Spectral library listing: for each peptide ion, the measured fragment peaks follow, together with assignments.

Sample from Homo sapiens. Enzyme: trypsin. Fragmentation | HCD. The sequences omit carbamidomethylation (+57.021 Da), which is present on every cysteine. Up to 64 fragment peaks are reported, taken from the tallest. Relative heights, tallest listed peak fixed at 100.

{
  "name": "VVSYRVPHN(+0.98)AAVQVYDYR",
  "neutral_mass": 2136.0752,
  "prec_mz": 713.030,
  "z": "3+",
  "peak_list": [[101.071,11,"immonium Q"],[110.071,36,"immonium H"],[115.087,5],[119.081,16],[120.081,28],[127.086,5],[129.102,63],[130.086,10],[136.075,34,"immonium Y"],[143.118,4],[147.112,16],[152.056,4],[155.081,8],[158.093,4,"y1-NH3"],[159.076,4],[171.149,57,"a2"],[175.118,31,"y1"],[183.149,4],[195.076,10],[197.128,5,"internal VP"],[199.143,12,"b2"],[199.180,5],[200.139,5,"internal VQ-CO"],[201.124,9],[212.102,10],[213.087,5],[218.150,5],[223.106,5],[228.134,5,"internal VQ"],[230.113,39],[235.118,5,"internal PH"],[242.187,4],[244.165,11],[321.154,4,"y2-NH3"],[338.181,100,"y2"],[407.203,5,"internal SYR"],[455.764,4],[456.266,4],[506.273,8,"internal VSYR"],[527.277,5,"b9(2+)"],[560.808,4],[562.793,4,"b10(2+)"],[563.294,11],[598.313,9,"b11(2+)"],[605.336,19,"b5"],[704.402,14,"b6"],[715.341,10,"y5"],[758.401,4],[768.375,4],[780.378,5],[843.394,16,"y6"],[851.431,5],[852.450,5],[855.406,26],[926.452,5,"y15(2+)"],[938.518,8,"b8"],[939.499,4],[942.461,8,"y7"],[969.967,17,"y16(2+)"],[1013.511,8,"y8"],[1014.499,9],[1019.503,5,"y17(2+)"],[1084.538,28,"y9"],[1199.562,10,"y10"]]
}
Estimated probability: 0.99

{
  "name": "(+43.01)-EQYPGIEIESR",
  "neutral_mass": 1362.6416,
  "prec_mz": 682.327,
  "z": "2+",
  "peak_list": [[120.081,3],[129.102,7],[130.086,2],[131.082,3],[136.076,6,"immonium Y"],[145.061,5,"a1"],[147.113,7],[155.082,4,"internal PG"],[159.077,4],[173.056,19,"b1"],[175.119,7,"y1"],[179.049,2],[183.150,3],[190.082,4],[199.181,2],[200.176,4],[212.103,3],[215.139,3,"internal IE-CO"],[226.155,5],[240.098,7],[243.134,3,"internal IE"],[244.166,27],[246.124,3],[247.108,2],[258.109,6],[262.151,9,"y2"],[264.135,2],[266.077,4],[268.166,4,"internal PGI"],[272.161,4],[273.119,4,"a2"],[284.089,3,"b2-NH3"],[298.177,2],[301.115,23,"b2"],[322.188,5],[324.194,4],[326.118,2],[341.147,2],[343.235,3],[351.202,4],[357.251,2],[397.209,7,"internal PGIE"],[450.742,8,"y8(2+)"],[454.231,3],[488.262,5],[496.160,2],[504.277,7,"y4"],[615.316,2,"y5-H2O"],[633.320,9,"y5"],[696.325,2],[746.406,5,"y6"],[803.425,12,"y7"],[834.430,4],[882.474,2,"y8-H2O"],[883.455,4,"y8-NH3"],[900.360,3],[900.479,100,"y8"],[906.462,5],[945.465,3],[990.325,2],[991.320,3],[1063.543,10,"y9"],[1091.538,3],[1191.602,2,"y10"]]
}
Estimated probability: 0.99